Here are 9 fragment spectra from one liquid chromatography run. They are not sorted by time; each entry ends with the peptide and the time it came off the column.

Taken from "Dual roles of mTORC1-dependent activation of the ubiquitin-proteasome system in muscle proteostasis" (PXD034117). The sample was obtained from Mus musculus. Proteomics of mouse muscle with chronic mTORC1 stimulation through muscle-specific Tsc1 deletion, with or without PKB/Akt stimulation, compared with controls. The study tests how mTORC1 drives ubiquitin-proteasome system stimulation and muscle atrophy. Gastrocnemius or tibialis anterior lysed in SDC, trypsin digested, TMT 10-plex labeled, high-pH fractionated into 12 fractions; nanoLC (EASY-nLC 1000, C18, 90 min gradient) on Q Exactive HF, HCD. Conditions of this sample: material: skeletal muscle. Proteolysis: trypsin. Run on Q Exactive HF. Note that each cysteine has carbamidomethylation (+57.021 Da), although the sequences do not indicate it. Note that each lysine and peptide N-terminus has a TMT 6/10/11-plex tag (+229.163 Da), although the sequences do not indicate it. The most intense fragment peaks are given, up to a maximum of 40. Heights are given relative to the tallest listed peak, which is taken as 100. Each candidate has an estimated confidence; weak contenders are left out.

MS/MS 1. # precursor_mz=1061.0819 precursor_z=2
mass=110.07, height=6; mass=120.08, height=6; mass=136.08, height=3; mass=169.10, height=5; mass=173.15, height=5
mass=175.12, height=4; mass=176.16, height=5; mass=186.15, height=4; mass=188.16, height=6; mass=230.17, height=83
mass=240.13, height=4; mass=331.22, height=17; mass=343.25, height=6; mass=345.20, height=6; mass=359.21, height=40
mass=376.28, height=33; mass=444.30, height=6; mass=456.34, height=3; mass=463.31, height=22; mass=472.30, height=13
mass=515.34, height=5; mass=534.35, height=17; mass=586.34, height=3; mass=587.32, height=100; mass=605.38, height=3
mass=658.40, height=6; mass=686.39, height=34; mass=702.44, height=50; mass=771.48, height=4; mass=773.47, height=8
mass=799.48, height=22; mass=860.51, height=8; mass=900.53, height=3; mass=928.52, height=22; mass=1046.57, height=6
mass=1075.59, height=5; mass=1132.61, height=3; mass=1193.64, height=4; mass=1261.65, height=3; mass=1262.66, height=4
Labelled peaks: y1 +K at 376.28 | y2 +S at 463.31 | y3 +A at 534.35 | y4 +A at 605.38 | y5 +P at 702.44 | y6 +A at 773.47 | y7 +S at 860.51 | y9 +GE at 1046.57 | y10 +F at 1193.64 | b1 +E at 359.21 | b2 +I at 472.30 | b3 +D at 587.32 | b4 +V at 686.39 | b5 +L at 799.48 | b6 +E at 928.52 | b7 +F at 1075.59 | b8 +G at 1132.61 | b9 +E at 1261.65 | a1 at 331.22 | a2 at 444.30 | a4 at 658.40 | a5 at 771.48 | a6 at 900.53 | int AP at 169.10 | int APA at 240.13 | imm. F at 120.08 | tag ion at 230.17 | b9 isotope at 1262.66
Peptide candidates:
1. EIDVLEFGESAPAASK (confidence 0.99)
RT (min): 73.1

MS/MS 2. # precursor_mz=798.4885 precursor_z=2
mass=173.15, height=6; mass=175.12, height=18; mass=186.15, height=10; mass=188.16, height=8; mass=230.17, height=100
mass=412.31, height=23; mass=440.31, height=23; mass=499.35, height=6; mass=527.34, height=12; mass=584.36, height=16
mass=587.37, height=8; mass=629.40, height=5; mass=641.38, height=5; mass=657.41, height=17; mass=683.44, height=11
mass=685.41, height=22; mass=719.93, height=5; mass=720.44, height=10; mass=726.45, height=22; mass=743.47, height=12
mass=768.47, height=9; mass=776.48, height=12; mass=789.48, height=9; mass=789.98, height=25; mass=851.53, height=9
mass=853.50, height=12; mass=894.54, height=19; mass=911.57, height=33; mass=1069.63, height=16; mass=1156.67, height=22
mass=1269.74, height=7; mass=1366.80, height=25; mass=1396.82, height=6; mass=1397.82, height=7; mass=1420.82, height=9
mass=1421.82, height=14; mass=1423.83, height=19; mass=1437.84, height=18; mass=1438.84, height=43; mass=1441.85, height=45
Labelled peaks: y1 +R at 175.12 | y4 +PNK at 743.47 | y6 +PA at 911.57 | y8 +GT at 1069.63 | y9 +S at 1156.67 | y10 +L at 1269.74 | b2 +PL at 440.31 | b3 +S at 527.34 | b4 +G at 584.36 | b5 +T at 685.41 | b7 +PA at 853.50 | y3-NH3 at 629.40 | y4-NH3 at 726.45 | y6-NH3 at 894.54 | a2 at 412.31 | a3 at 499.35 | a5 at 657.41 | precursor-H2O 2+ at 789.48 | precursor-NH3 2+ at 789.98 | tag ion at 230.17
Peptide candidates:
1. PLSGTPAPNKR (confidence 0.99)
RT (min): 26.1

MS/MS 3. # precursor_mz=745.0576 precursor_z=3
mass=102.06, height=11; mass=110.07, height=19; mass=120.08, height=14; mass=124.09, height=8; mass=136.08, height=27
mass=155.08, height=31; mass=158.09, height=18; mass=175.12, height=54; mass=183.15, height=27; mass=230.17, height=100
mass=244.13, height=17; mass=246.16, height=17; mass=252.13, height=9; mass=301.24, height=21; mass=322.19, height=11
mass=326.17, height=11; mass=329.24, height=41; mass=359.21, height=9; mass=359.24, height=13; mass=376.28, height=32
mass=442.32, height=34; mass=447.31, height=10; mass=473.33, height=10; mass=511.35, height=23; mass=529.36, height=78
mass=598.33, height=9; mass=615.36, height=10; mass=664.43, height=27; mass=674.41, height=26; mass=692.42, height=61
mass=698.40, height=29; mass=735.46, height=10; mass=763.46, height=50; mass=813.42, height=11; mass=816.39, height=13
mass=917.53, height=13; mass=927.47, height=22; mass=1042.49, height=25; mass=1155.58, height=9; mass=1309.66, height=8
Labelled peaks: y1 +R at 175.12 | y2 +A at 246.16 | y3 +L at 359.24 | y5 +QQ at 615.36 | b1 +V at 329.24 | b2 +L at 442.32 | b3 +S at 529.36 | b4 +Y at 692.42 | b5 +A at 763.46 | b7 +PG at 917.53 | y1-NH3 at 158.09 | y5-NH3 at 598.33 | y6-CH4SO at 698.40 | y7-CH4SO at 813.42 | y8-CH4SO at 927.47 | y9-CH4SO at 1042.49 | y10-CH4SO at 1155.58 | y12-CH4SO at 1309.66 | b3-H2O at 511.35 | b4-H2O at 674.41 | a1 at 301.24 | a4 at 664.43 | a5 at 735.46 | int PG at 155.08 | int PGP at 252.13 | int PLD at 326.17 | imm. Y at 136.08 | tag ion at 230.17
Peptide candidates:
1. VLSYAPGPLDNDM[Oxidation]QQLAR (confidence 0.99)
RT (min): 60.8

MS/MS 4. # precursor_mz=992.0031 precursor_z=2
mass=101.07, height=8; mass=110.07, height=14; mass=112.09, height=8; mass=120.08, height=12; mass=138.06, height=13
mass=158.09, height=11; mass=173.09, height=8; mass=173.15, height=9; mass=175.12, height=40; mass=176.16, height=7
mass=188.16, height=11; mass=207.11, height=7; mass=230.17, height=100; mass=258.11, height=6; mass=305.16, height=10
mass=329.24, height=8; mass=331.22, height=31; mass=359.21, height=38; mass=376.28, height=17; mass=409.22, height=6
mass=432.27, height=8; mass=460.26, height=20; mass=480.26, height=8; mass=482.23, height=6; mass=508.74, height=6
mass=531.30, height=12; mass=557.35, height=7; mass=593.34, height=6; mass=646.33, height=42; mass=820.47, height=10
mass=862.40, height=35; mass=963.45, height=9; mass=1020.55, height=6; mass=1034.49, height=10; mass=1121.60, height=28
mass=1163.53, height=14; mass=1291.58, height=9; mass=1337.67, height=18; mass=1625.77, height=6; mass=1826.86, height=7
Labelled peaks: y1 +R at 175.12 | y3 +SF at 409.22 | y4 +A at 480.26 | y5 +I at 593.34 | y7 +QV at 820.47 | y9 +AE at 1020.55 | y10 +T at 1121.60 | y12 +TD at 1337.67 | b1 +E at 359.21 | b2 +T at 460.26 | b3 +A at 531.30 | b4 +D at 646.33 | b6 +TD at 862.40 | b7 +T at 963.45 | b8 +A at 1034.49 | b9 +E at 1163.53 | b10 +Q at 1291.58 | y1-NH3 at 158.09 | y2-NH3 at 305.16 | a1 at 331.22 | a2 at 432.27 | int TA at 173.09 | int EQ at 258.11 | imm. Q at 101.07 | imm. R-NH3 at 112.09 | imm. F at 120.08 | tag ion at 230.17
Peptide candidates:
1. ETADTDTAEQVIASFR (confidence 0.99)
RT (min): 65.4

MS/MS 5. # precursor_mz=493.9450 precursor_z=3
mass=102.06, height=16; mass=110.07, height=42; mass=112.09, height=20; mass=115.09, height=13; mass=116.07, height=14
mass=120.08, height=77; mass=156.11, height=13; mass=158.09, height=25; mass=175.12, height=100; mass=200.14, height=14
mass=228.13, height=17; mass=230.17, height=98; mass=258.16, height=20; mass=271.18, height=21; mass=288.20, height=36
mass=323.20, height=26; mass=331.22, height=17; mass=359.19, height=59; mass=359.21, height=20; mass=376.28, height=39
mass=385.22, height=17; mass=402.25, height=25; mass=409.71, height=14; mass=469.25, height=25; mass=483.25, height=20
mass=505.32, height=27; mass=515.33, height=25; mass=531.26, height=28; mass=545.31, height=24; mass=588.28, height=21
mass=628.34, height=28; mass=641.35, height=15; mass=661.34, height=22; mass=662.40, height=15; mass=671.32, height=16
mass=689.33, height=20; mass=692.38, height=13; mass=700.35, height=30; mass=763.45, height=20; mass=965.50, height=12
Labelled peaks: y1 +R at 175.12 | y2 +L at 288.20 | y3 +N at 402.25 | y4 +I at 515.33 | y5 +F at 662.40 | y6 +T at 763.45 | b1 +E at 359.21 | b2 2+ +R at 258.16 | b4 2+ +SD at 359.19 | b5 2+ +T at 409.71 | b6 2+ +F at 483.25 | y1-NH3 at 158.09 | y2-NH3 at 271.18 | y3-NH3 at 385.22 | b4-NH3 at 700.35 | a1 at 331.22 | int IN-CO at 200.14 | int IN at 228.13 | imm. E at 102.06 | imm. R-NH3 at 112.09 | imm. F at 120.08 | tag ion at 230.17
Peptide candidates:
1. ERSDTFINLR (confidence 0.99)
RT (min): 36.5

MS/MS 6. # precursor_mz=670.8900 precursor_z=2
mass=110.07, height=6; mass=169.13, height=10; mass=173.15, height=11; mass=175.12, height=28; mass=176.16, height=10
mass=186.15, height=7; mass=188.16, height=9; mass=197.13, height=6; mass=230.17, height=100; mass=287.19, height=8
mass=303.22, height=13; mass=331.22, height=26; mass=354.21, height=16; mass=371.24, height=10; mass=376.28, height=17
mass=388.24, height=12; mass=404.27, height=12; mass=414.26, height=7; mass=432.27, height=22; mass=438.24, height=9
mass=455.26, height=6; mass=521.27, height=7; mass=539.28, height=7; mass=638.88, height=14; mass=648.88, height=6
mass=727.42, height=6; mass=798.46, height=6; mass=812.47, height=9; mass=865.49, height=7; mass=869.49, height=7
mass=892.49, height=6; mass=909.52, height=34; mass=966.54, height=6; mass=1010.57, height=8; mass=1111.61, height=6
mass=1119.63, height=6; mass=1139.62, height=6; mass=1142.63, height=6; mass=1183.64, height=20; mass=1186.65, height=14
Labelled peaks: y1 +R at 175.12 | y3 +PV at 371.24 | y8 at 812.47 | y9 +P at 909.52 | y9 2+ at 455.26 | y10 +T at 1010.57 | b1 +T at 331.22 | b2 +T at 432.27 | b5 +PPT at 727.42 | b6 +A at 798.46 | b7 +A at 869.49 | y3-NH3 at 354.21 | y9-NH3 at 892.49 | b2-H2O at 414.26 | a1 at 303.22 | a2 at 404.27 | int PV-CO at 169.13 | int PV at 197.13 | int PPTAA at 438.24 | int PPTAAT at 539.28 | tag ion at 230.17
Peptide candidates:
1. TTPPTAATPVR (confidence 0.99)
RT (min): 26.0

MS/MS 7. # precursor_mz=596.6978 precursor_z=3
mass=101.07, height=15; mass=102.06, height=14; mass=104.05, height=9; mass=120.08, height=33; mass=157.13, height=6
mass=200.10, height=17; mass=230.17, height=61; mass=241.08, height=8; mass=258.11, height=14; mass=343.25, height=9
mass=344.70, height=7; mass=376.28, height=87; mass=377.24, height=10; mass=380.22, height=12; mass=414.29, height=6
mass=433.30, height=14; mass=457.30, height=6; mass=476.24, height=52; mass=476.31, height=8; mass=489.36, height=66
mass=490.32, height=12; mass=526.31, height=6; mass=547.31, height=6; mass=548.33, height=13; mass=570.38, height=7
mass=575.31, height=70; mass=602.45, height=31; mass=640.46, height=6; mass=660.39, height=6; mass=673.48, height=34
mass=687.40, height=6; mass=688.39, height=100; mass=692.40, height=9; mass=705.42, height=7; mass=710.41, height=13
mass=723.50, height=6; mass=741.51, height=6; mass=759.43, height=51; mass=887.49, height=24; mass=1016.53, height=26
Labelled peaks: y1 +K at 376.28 | y2 +L at 489.36 | y3 +L at 602.45 | y4 +A at 673.48 | b2 +MD at 476.24 | b3 +V at 575.31 | b4 +L at 688.39 | b5 +A at 759.43 | b6 +Q at 887.49 | b7 +E at 1016.53 | a3 at 547.31 | a4 at 660.39 | int AQ at 200.10 | int QE at 258.11 | imm. Q at 101.07 | imm. E at 102.06 | imm. M at 104.05 | tag ion at 230.17
Peptide candidates:
1. MDVLAQEVALLK (confidence 0.99)
RT (min): 90.0

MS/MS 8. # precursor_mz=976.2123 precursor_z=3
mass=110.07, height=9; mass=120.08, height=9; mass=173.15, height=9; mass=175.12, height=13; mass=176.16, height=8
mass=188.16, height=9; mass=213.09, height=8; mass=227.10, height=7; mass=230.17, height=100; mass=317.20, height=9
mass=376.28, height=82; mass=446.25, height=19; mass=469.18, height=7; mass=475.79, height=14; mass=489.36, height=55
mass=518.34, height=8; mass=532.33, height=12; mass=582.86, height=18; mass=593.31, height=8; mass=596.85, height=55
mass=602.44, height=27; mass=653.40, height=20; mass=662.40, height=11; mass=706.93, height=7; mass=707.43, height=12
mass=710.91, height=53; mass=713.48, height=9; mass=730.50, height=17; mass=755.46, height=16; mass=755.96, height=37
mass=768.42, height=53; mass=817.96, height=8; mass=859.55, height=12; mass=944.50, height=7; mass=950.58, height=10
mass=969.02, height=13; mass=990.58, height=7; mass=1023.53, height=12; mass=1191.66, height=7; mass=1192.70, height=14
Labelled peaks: y1 +K at 376.28 | y2 +I at 489.36 | y3 +I at 602.44 | y4 +Q at 730.50 | y5 +E at 859.55 | y6 +M at 990.58 | y8 +SN at 1191.66 | b1 +S at 317.20 | b2 +E at 446.25 | b3 +F at 593.31 | b4 +K at 950.58 | b4 2+ at 475.79 | b5 2+ +L at 532.33 | b6 +E at 1192.70 | b6 2+ at 596.85 | b7 2+ +L at 653.40 | b8 2+ +D at 710.91 | b9 2+ +D at 768.42 | b10 2+ +V at 817.96 | b13 2+ +TSN at 969.02 | y4-NH3 at 713.48 | imm. F at 120.08 | tag ion at 230.17
Peptide candidates:
1. SEFKLELDDVTSNMEQIIK (confidence 0.99)
RT (min): 84.3

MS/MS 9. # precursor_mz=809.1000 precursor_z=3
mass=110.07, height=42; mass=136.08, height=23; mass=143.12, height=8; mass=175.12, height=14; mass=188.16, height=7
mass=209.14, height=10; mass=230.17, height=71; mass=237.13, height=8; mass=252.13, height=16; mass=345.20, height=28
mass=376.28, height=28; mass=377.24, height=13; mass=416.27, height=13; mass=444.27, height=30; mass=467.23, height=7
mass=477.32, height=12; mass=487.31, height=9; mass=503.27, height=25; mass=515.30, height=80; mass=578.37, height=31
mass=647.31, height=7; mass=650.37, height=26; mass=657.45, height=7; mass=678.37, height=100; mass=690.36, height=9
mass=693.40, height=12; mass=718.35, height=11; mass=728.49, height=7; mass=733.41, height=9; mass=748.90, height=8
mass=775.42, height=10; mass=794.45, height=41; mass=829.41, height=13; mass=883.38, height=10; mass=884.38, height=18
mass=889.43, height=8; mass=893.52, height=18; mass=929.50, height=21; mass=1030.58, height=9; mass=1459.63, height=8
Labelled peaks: y1 +K at 376.28 | y2 +T at 477.32 | y3 +T at 578.37 | y4 +D at 693.40 | y5 +T at 794.45 | y6 +V at 893.52 | y7 +H at 1030.58 | y12 2+ at 748.90 | b1 +D at 345.20 | b2 +V at 444.27 | b3 +A at 515.30 | b4 +Y at 678.37 | b5 +P at 775.42 | b7 +PG at 929.50 | a2 at 416.27 | a3 at 487.31 | a4 at 650.37 | int HV-CO at 209.14 | int HV at 237.13 | int PPG at 252.13 | int PPSNA at 467.23 | imm. H at 110.07 | imm. Y at 136.08 | tag ion at 230.17
Peptide candidates:
1. DVAYPPGPPSNAHVTDTTK (confidence 0.99)
RT (min): 39.7